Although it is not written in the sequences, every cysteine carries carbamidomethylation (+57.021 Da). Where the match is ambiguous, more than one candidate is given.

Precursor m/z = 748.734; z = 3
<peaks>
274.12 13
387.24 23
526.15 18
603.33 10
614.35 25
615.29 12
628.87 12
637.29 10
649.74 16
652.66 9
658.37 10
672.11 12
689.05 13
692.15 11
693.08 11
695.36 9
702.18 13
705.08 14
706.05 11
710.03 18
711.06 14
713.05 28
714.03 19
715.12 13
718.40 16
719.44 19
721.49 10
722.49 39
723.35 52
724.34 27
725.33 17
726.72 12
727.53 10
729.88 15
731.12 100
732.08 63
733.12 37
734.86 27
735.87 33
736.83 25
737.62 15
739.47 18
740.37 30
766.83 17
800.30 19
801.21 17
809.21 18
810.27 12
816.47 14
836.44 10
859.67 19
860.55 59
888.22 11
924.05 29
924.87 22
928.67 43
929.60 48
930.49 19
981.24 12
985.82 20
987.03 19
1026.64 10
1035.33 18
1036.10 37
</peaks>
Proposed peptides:
#1 GNLLQTIGDQFEQWNILVR, 0.50
#2 GNLLQTIGDQFEQWNLLVR, 0.50
Observed mass: 2243.180 Da
Assigned peaks for the first candidate: 929.60 [b16++] | 928.67 [y7] | 722.49 [b7-H2O or b13++] | 740.37 [b7] | 924.05 [y15++] | 614.35 [y5] | 387.24 [y3] | 800.30 [y6] | 526.15 [b5] | 274.12 [y2] | 615.29 [y5 isotope]

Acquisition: The digestion used trypsin. Fragment ions were generated by CID. Expect fragment mass errors of up to 0.5 m/z.